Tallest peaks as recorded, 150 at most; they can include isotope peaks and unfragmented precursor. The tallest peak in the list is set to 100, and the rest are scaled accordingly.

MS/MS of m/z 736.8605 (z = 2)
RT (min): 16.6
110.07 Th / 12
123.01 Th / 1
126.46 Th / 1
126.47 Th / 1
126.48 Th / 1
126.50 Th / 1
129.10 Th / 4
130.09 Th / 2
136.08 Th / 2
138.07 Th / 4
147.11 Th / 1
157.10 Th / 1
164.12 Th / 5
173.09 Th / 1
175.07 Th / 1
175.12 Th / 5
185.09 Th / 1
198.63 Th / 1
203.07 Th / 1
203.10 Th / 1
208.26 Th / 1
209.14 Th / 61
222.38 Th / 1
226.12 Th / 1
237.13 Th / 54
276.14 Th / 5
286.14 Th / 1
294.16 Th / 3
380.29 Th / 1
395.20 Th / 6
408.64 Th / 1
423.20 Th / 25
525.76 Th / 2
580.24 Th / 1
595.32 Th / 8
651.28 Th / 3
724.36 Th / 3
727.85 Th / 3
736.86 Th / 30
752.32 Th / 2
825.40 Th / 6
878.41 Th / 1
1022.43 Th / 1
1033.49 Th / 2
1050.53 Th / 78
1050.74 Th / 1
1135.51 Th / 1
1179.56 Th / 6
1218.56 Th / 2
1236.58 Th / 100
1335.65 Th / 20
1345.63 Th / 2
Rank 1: HVGEPQTEGSLYR (confident)
Modified residues: none | Calculated monoisotopic mass: 1471.7056 Da | Bonds covered: 8 of 12 | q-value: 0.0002 | Taxon: Sordaria macrospora | Precursor neutral mass: 1471.706 Da | Specificity: one end was not made by the enzyme
Ions assigned: 129.10 is VG-CO internal, 136.08 is Y immonium, 157.10 is VG internal, 175.12 is y1, 209.14 is a2, 226.12 is PQ internal, 237.13 is b2, 276.14 is b3-H2O, 286.14 is VGE internal, 294.16 is b3, 395.20 is a4, 423.20 is b4, 525.76 is y9²⁺, 595.32 is y5, 724.36 is y6, 727.85 is p-H2O²⁺, 736.86 is p²⁺, 825.40 is y7, 878.41 is b8, 1033.49 is y9-NH3, 1050.53 is y9, 1179.56 is y10, 1218.56 is y11-H2O, 1236.58 is y11, 1335.65 is y12

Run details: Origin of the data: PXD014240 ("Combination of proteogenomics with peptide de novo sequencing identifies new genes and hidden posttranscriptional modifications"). The sample was obtained from Sordaria macrospora. Recorded for this sample: strain: R19027 (wild type); genotype: wild type; genome: PRJNA391581; material: mycelium; time: 7 days; medium: BMM liquid medium; method: trypsin digestion, pH 8. The peptides come from proteins digested with trypsin.